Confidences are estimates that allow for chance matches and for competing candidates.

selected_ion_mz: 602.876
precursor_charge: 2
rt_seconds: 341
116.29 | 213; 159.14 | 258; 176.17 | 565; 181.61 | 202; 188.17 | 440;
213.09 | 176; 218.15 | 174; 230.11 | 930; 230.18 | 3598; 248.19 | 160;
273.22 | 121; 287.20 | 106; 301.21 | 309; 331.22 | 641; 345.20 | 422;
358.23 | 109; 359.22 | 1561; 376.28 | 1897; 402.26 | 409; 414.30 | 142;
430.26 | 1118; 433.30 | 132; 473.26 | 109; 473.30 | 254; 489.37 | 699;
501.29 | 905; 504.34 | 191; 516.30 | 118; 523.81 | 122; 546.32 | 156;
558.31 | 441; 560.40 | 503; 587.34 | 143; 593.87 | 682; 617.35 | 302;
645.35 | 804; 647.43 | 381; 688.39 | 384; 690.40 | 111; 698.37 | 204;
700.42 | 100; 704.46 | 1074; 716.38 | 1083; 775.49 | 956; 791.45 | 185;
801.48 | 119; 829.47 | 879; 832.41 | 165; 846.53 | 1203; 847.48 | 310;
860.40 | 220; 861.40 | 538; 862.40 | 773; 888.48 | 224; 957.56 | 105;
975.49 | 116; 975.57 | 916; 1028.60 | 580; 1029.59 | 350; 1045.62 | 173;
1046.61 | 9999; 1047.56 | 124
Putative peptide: [TMT6plex]-EAAGSALK[TMT6plex] [0.99]
PTMs: a TMT 6/10/11-plex tag on the N-terminus and a TMT 6/10/11-plex tag on K8; Matched intensity: 41%; Backbone bonds with an ion: 7 of 7; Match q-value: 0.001; Organism: Escherichia coli
Fragment matches: 376.28: y1, 489.37: y2, 560.40: y3, 647.43: y4, 704.46: y5, 775.49: y6, 846.53: y7, 359.22: b1, 430.26: b2, 501.29: b3, 558.31: b4, 645.35: b5, 716.38: b6, 829.47: b7, 698.37: b6-H2O, 331.22: a1, 402.26: a2, 473.30: a3, 617.35: a5, 688.39: a6, 801.48: a7, 593.87: precursor-H2O^2

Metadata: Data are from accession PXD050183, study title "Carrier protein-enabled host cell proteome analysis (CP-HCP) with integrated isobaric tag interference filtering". Species of origin: Escherichia coli. Protease used: trypsin. Instrument and fragmentation method: Orbitrap Fusion, HCD.